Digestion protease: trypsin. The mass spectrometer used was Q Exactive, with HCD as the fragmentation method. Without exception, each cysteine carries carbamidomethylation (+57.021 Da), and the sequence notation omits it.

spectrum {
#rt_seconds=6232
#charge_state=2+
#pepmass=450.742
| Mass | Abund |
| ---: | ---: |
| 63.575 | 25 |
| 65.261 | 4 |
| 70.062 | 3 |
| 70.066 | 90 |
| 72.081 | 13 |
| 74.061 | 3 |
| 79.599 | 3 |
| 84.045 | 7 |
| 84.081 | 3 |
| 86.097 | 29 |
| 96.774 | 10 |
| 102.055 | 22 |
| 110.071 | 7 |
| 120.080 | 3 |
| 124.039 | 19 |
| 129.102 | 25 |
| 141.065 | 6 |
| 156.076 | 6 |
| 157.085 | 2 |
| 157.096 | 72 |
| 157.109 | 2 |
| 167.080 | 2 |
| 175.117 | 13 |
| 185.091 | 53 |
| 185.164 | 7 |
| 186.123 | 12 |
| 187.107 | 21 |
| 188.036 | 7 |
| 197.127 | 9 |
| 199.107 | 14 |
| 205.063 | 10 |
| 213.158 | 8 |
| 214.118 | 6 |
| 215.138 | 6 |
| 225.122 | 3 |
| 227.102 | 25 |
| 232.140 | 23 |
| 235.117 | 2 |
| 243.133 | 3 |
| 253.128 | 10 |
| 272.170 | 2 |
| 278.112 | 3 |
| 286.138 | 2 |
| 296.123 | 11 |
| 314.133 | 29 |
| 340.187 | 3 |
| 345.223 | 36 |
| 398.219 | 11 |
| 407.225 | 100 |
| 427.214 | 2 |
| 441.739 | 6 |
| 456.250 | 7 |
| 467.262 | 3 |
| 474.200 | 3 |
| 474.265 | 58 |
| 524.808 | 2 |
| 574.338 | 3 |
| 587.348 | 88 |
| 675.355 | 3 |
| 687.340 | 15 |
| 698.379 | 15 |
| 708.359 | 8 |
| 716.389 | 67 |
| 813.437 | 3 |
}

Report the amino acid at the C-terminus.
The residue is arginine (R).

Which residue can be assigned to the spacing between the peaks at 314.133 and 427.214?
The interval measures 113.081 and matches leucine or isoleucine (L/I), residue mass 113.084.

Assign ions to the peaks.
* 175.117 = y1 +R
* 232.140 = y2 +G
* 345.223 = y3 +I
* 474.265 = y4 +E
* 587.348 = y5 +L
* 716.389 = y6 +E
* 813.437 = y7 +P
* 407.225 = y7^2+
* 185.091 = b2 +SP
* 314.133 = b3 +E
* 427.214 = b4 +L
* 157.109 = y1-H2O
* 456.250 = y4-H2O
* 698.379 = y6-H2O
* 398.219 = y7-H2O^2+
* 167.080 = b2-H2O
* 296.123 = b3-H2O
* 708.359 = b7-H2O
* 157.096 = a2
* 286.138 = a3
* 441.739 = prec-H2O^2+
* 199.107 = internal PE-CO
* 215.138 = internal EL-CO
* 225.122 = internal EL-H2O
* 227.102 = internal PE
* 243.133 = internal EL
* 340.187 = internal PEL
* 70.066 = P immonium
* 84.045 = E-H2O immonium
* 86.097 = L/I immonium
* 102.055 = E immonium

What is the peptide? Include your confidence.
SPELEIGR - secure

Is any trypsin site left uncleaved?
Zero missed sites.